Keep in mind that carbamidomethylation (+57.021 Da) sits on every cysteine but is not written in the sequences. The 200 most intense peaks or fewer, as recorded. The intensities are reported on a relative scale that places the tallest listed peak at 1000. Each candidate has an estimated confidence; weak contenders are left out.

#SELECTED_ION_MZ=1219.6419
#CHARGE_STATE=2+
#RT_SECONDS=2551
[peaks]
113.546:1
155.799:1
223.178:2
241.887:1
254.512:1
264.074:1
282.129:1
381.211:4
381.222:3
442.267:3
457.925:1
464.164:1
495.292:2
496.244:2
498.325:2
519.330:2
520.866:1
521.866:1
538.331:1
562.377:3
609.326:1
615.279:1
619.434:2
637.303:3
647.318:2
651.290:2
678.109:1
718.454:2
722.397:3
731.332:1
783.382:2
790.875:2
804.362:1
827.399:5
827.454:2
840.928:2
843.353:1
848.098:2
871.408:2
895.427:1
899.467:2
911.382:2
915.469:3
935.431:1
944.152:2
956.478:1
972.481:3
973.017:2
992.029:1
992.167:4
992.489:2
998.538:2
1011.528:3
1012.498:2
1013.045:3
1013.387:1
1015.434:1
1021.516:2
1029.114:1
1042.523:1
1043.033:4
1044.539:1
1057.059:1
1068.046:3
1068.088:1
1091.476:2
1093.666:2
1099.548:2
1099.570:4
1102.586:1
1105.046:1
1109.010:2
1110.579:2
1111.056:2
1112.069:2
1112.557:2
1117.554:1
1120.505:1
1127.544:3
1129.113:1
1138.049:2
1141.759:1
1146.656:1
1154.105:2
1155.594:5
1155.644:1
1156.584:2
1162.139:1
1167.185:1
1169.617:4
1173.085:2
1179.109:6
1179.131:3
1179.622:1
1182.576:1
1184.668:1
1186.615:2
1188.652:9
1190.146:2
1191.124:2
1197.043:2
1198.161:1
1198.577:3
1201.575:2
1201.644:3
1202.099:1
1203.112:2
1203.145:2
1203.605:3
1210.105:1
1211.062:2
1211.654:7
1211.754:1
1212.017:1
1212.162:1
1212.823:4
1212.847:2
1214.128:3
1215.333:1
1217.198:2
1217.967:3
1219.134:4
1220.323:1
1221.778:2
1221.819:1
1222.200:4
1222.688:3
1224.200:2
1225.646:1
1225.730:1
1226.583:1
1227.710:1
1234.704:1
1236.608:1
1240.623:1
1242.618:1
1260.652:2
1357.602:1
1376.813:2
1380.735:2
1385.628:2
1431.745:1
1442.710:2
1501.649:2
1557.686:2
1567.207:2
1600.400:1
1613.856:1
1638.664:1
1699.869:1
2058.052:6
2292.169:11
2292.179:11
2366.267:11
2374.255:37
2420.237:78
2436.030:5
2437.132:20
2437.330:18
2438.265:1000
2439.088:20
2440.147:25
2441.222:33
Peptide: QLLTVANSNGSINKM(+15.99)ELLDYAK (0.60)
Precursor neutral mass: 2437.269 Da
Ion assignments:
* 381.211 = y3
* 496.244 = y4
* 538.331 = b5-NH3
* 609.326 = y5
* 722.397 = y6
* 827.454 = b8
* 840.928 = y15-H2O 2+
* 915.469 = b17 2+
* 998.538 = b10
* 1042.523 = y19 2+
* 1111.056 = b20 2+
* 1138.049 = b21-NH3 2+
* 1155.594 = y21 2+
* 1240.623 = y10
* 2058.052 = b19
* 2292.169 = b21
* 2292.179 = y21-H2O
* 2438.265 = prec

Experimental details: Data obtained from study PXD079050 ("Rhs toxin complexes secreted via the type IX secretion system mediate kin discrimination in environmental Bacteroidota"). Species sampled: Chryseobacterium nematophagum. Sample details: material: culture supernatant (secreted proteins); genotype: wild type; time: overnight culture; extract: TCA precipitation. Proteolysis: trypsin. For these measurements the instrument was timsTOF HT.